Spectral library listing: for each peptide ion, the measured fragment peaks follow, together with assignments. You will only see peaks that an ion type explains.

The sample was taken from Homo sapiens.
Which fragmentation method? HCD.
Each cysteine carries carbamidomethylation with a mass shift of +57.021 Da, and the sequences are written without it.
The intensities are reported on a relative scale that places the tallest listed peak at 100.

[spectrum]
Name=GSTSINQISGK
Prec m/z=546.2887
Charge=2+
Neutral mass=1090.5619
MZ|Relative|ion
129.103|12|y1-H2O
145.061|6|b2
147.114|8|y1
204.135|29|y2
228.099|13|b3-H2O
291.167|77|y3
315.130|25|b4-H2O
404.249|28|y4
646.354|100|y6
759.439|58|y7
846.467|53|y8
Estimated confidence: 99%